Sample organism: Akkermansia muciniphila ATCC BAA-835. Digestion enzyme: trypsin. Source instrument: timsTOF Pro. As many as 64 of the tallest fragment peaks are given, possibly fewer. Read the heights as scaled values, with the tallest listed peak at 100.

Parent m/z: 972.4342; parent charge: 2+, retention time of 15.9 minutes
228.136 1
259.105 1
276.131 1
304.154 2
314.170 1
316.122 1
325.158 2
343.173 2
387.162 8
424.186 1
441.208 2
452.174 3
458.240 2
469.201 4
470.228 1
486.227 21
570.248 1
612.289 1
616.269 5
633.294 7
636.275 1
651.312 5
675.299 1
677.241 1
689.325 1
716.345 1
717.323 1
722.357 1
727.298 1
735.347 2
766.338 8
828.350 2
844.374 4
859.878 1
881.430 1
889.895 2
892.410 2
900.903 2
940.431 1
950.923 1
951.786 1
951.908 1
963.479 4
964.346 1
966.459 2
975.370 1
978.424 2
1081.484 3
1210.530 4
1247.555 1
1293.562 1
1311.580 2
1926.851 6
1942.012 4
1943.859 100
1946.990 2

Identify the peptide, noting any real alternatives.
SGNQVFTEDSIDSM(ox)IER
Confidence: almost certain
Could also be: n/a

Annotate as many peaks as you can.
259.11 b3; 387.16 b4; 469.20 b5-NH3; 486.23 b5; 616.27 b6-NH3; 633.29 b6; 651.31 y5; 716.35 b7-H2O; 717.32 b7-NH3; 766.34 y6; 966.46 y8; 978.42 b9; 1081.48 y9; 1210.53 y10; 1293.56 b12; 1311.58 y11; 1943.86 parent